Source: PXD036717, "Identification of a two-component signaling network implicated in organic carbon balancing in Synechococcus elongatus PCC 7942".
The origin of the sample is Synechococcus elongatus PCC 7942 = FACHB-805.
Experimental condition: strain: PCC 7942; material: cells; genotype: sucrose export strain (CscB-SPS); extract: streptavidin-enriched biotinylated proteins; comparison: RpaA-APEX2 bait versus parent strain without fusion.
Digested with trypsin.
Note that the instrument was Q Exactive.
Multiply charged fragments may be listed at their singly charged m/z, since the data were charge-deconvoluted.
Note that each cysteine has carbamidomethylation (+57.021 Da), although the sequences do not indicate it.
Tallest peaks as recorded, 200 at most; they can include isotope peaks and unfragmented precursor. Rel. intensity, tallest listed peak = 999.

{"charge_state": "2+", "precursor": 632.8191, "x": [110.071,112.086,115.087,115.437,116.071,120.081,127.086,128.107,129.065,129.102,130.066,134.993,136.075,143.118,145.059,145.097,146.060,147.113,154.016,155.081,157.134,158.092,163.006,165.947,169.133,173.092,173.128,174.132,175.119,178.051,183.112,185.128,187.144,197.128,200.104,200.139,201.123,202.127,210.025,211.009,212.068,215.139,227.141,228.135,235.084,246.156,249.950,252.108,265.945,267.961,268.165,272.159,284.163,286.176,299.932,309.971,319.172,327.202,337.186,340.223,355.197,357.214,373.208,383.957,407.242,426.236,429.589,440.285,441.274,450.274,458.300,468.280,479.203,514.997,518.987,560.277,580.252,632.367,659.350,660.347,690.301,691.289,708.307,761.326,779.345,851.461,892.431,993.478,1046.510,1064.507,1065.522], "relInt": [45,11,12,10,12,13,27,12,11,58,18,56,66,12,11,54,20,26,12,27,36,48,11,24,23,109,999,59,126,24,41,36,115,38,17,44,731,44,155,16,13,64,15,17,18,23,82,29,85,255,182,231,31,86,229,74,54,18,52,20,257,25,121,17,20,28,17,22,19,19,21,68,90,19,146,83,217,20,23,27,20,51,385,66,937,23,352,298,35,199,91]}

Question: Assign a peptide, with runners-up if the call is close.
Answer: SLATLAQTCGSR (confident, 99%)

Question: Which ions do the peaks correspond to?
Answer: 173.128 [a2] | 779.345 [y7] | 201.123 [b2] | 708.307 [y6] | 892.431 [y8] | 993.478 [y9] | 355.197 [b4-H2O] | 272.159 [b3] | 580.252 [y5] | 1064.507 [y10] | 268.165 [int(LAT-H2O)] | 175.119 [y1] | 373.208 [b4] | 187.144 [int(TL-CO)] | 173.092 [int(AT)] | 479.203 [y4] | 286.176 [int(LAT)] | 468.280 [b5-H2O] | 215.139 [int(TL)] | 174.132 [a2 isotope] | 319.172 [y3] | 145.097 [int(AT-CO)] | 691.289 [y6-NH3] | 158.092 [y1-NH3] | 202.127 [b2 isotope] | 183.112 [b2-H2O] | 197.128 [int(TL-H2O)] | 157.134 [int(LA-CO)] | 185.128 [int(LA)] | 1046.510 [y10-H2O] | 155.081 [int(AT-H2O)] | 357.214 [int(ATLA)] | 690.301 [y6-H2O] | 200.104 [int(AQ)] | 112.086 [immonium R-NH3] | 145.059 [int(GS)]

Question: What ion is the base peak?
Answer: m/z 173.128 is due to a2, that is, the first 2 residues (SL), charge 1+, minus CO.

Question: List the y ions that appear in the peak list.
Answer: y1, y3, y4, y5, y6, y7, y8, y9 and y10.

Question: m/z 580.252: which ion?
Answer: m/z 580.252 is y5: the last 5 residues (TCGSR), charge 1+.

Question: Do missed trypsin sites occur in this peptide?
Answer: None present.